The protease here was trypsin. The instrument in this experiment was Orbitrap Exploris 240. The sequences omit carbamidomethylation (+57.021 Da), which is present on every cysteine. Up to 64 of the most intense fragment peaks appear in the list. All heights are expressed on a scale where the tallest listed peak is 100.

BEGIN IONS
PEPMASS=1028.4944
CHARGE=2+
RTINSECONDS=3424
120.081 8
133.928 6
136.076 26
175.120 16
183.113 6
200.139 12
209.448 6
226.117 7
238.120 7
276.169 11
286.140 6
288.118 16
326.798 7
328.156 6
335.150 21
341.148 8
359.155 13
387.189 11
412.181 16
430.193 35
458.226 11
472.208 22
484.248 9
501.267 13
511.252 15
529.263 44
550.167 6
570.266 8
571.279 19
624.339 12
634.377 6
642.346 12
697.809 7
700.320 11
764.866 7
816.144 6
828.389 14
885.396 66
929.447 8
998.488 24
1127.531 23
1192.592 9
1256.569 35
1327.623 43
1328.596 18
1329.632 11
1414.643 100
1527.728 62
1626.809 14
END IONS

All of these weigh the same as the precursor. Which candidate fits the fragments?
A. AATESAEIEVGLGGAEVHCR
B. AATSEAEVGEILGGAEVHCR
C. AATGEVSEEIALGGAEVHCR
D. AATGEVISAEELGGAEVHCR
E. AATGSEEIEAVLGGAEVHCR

Final answer: D, AATGEVISAEELGGAEVHCR. Matching b and y ions: 8 for A, 8 for B, 12 for C, 18 for D and 8 for E.

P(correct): 99%
Matched peaks: y1 at 175.120, b3-18 at 226.117, internal GEV at 286.140, internal TGE at 288.118, y2 at 335.150, internal ATGE at 359.155, internal TGEV at 387.189, b5-18 at 412.181, b5 at 430.193, y3 at 472.208, a6 at 501.267, b6-18 at 511.252, b6 at 529.263, y4 at 571.279, b7-18 at 624.339, b7 at 642.346, y5 at 700.320, y7 at 828.389, y8 at 885.396, b10 at 929.447, y9 at 998.488, y10 at 1127.531, y11 at 1256.569, y12 at 1327.623, y13 at 1414.643, y14 at 1527.728, y15 at 1626.809